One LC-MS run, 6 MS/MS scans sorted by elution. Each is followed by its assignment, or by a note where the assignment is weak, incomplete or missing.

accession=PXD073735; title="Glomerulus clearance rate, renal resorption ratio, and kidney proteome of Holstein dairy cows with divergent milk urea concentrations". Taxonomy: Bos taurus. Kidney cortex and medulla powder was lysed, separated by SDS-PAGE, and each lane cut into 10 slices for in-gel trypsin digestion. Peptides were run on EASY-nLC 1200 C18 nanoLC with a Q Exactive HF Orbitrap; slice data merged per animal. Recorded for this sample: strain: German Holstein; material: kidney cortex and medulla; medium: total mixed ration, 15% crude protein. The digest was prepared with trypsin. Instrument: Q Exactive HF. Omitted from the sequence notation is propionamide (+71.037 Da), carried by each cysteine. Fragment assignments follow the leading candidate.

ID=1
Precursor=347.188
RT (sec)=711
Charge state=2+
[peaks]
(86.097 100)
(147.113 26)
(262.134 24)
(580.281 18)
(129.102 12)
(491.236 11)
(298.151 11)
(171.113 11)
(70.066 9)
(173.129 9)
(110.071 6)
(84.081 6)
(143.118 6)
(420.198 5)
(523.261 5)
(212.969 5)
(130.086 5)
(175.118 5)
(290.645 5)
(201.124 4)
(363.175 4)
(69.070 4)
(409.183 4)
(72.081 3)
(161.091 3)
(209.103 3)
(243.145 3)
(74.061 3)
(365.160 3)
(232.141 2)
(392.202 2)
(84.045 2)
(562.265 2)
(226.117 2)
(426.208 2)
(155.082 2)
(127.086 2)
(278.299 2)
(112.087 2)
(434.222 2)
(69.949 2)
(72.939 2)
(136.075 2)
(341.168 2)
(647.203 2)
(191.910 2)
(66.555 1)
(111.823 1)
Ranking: unknown
Observed mass: 692.361 Da

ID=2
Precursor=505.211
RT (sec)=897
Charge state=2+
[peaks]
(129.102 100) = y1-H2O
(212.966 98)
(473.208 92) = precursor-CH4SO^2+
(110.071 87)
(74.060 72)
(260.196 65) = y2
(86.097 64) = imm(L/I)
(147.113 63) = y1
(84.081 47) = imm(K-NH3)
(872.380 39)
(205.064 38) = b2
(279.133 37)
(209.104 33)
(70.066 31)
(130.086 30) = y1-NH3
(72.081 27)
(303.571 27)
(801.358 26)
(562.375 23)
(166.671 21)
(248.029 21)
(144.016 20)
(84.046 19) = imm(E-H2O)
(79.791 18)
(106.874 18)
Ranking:
1. M[+15.9949]GGEDDELK (likely)
Observed mass: 1008.407 Da

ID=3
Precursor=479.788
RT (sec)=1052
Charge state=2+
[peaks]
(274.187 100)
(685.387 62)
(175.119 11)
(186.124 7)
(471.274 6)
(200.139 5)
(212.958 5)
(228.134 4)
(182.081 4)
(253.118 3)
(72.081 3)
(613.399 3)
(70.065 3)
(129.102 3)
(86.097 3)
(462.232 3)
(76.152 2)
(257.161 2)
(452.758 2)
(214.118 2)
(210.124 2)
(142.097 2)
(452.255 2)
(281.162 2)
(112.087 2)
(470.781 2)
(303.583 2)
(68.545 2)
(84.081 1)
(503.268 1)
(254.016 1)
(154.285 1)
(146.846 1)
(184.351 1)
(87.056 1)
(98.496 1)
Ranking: unidentified
Observed mass: 957.561 Da

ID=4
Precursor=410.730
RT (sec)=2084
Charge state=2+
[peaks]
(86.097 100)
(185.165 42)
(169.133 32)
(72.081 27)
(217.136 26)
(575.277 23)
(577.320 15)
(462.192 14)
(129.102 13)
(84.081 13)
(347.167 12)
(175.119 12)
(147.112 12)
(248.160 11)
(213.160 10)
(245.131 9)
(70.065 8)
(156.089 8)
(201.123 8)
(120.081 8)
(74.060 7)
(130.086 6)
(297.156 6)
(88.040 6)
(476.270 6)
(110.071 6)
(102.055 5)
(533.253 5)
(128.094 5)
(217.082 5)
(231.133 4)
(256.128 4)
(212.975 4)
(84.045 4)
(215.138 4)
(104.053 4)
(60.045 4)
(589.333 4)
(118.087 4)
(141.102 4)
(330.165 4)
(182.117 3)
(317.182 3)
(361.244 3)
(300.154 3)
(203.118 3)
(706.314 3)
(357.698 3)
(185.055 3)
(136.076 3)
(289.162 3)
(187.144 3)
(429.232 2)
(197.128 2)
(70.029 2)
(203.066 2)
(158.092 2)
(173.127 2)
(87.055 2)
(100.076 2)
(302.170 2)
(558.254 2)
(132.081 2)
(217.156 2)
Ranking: none found
Observed mass: 819.445 Da

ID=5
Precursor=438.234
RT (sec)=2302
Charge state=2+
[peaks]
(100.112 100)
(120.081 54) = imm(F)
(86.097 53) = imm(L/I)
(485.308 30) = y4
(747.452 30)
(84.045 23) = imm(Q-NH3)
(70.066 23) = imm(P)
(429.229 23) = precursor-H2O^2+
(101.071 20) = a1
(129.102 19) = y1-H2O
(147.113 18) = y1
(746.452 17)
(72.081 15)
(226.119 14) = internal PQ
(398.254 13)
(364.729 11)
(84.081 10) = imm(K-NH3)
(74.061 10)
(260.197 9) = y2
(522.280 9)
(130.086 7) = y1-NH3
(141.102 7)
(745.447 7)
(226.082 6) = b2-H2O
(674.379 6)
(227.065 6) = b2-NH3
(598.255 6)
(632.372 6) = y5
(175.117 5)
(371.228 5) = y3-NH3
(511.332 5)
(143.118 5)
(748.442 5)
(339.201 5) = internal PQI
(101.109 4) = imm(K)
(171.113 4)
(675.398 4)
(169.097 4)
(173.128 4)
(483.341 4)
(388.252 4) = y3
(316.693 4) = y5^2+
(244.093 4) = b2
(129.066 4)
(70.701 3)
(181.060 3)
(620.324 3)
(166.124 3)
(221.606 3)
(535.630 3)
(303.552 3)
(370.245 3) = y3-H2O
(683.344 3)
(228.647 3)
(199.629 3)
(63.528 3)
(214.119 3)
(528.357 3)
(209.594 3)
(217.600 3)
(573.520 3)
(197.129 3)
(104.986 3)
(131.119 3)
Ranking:
1. QDFPQIK (very likely)
Intensity explained: 51%
Cleavages seen: 5 of 6
Organism: Bos taurus
Observed mass: 874.453 Da

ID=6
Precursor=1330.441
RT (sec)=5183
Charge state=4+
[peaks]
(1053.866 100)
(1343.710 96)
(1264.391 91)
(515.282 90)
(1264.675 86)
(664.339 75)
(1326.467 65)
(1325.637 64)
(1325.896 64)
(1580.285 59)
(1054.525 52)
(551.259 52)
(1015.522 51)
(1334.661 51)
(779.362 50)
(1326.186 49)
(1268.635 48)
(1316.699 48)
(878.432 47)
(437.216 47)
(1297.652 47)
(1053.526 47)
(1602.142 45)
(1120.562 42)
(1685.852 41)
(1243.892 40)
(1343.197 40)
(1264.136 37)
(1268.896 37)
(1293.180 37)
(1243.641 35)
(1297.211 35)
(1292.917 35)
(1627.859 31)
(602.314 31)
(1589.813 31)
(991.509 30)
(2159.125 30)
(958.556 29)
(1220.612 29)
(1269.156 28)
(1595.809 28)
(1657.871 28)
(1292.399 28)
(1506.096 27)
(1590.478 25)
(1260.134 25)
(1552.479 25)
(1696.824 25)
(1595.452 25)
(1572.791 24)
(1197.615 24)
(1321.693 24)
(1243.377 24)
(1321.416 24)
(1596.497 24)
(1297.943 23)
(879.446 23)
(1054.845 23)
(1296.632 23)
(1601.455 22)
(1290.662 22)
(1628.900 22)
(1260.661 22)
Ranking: not identified
Observed mass: 5317.735 Da